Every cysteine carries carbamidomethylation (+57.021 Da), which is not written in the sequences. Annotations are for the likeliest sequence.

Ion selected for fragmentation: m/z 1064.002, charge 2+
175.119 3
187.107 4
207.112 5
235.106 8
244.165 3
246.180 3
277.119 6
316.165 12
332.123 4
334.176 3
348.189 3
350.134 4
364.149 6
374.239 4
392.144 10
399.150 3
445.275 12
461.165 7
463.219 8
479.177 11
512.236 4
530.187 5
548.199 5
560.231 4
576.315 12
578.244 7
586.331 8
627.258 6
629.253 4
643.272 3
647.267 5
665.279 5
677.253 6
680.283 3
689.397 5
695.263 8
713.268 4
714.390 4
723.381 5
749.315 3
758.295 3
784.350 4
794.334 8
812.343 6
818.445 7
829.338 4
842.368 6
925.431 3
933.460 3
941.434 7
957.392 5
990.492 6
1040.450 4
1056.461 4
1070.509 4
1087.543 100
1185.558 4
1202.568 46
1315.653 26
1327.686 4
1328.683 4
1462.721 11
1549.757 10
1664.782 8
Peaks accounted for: y2 246.18, y3 374.24, y4 445.28, y5 576.32, y6 689.40, y7 818.45, y8 933.46, y9 990.49, y10 1087.54, y11 1202.57, y12 1315.65, y13 1462.72, y14 1549.76, y15 1664.78, b2 187.11, b3 334.18, b4 463.22, b5 578.24, b6 665.28, b7 812.34, b8 925.43, b9 1040.45, y10-17 1070.51, b3-18 316.17, b5-18 560.23, b6-18 647.27, b7-18 794.33, a7 784.35, int SF-28 207.11, int SF 235.11, int FE 277.12, int DSF-18 332.12, int SFI 348.19, int DSF 350.13, int SFE 364.15, int FED 392.14, int PGDE 399.15, int SFED 479.18, int PGDEI 512.24, int PGDEIM 643.27
Match: VSFEDSFIDPGDEIMAQVK
Assignment confidence: 99%
Mods: none
Elemental formula: C94H143N21O33S
Matched intensity: 78%
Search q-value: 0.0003
From protein: Nucleolin isoform X1 (LOC107804749, A0A1S4B5E0)
Protein positions: 367-385
Neutral mass: 2125.989 Da
Residues whose order the peaks leave open: V1-S2, V18-K19

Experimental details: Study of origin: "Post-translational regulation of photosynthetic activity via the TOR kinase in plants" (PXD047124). The material is from Nicotiana benthamiana. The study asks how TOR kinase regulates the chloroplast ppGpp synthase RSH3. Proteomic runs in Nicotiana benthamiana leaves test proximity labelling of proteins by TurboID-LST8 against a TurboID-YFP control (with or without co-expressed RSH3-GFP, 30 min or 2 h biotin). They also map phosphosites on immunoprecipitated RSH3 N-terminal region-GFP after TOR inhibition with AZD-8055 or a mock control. The digestion used trypsin. The fragmentation method was HCD, and the measurements were made on Q Exactive.